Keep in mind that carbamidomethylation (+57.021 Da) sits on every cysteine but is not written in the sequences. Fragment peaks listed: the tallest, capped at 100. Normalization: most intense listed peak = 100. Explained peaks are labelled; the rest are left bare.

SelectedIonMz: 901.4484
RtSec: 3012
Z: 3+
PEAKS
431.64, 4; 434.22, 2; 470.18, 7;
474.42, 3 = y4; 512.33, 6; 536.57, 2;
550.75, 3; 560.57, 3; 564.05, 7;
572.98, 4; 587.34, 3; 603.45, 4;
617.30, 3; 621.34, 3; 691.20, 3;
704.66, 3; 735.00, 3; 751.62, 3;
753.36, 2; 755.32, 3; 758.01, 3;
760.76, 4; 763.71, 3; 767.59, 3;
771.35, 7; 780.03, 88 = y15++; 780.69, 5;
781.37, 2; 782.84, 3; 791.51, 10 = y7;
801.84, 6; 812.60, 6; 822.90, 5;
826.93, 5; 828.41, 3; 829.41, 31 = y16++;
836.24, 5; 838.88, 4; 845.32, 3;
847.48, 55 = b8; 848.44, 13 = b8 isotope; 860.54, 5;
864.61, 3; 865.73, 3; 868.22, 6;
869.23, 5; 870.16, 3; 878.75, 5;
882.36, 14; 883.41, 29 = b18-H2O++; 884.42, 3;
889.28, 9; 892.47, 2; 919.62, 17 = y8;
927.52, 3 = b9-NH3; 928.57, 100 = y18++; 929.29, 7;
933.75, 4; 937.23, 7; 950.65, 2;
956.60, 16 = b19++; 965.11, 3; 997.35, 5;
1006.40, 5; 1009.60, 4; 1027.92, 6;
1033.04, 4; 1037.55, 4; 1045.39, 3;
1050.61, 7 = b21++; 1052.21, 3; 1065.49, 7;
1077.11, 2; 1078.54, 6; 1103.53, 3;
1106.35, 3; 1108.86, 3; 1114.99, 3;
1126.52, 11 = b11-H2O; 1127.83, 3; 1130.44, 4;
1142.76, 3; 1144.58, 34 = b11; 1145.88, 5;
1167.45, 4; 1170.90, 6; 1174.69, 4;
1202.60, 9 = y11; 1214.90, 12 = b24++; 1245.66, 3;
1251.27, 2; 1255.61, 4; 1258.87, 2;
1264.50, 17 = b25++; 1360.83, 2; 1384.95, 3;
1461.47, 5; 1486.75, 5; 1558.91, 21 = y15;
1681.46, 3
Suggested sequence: ETM(ox)KNAGVPTVPGSDGLLQSTEEAVR
Confidence: firm, 99%
Modifications: oxidation on M3
Elemental formula: C112H188N32O43S
Monoisotopic mass: 2701.3229 Da
Precursor error: +0.2 ppm
Intensity explained: 59%
Bond coverage: 10 of 25
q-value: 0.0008
Measured neutral mass: 2701.323 Da
Residues the ladder does not order: E1-V8, P9-T10, P12-D15, G16-L18, S20-T21, E23-A24

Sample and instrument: Sample: Arabidopsis thaliana. Strep II-tagged NAA10 (in Col-0 background) and HYPK (in hypk-3 mutant background) were expressed in transgenic Arabidopsis, and the tagged proteins were affinity-purified from leaves of six-week-old short-day soil-grown plants to identify interaction partners of the N-terminal acetyltransferase A complex by mass spectrometry. Leaf proteins extracted in Tris buffer, Strep-Tactin XT affinity purification, biotin elution, SDS-PAGE whole-lane in-gel trypsin digestion; nanoLC C18 60 min gradient, Q Exactive HF data-dependent MS/MS, Proteome Discoverer Sequest HT. Proteolytic enzyme: trypsin. Fragmentation: CID; instrument: Q Exactive HF. Expect fragment mass errors of up to 0.5 m/z.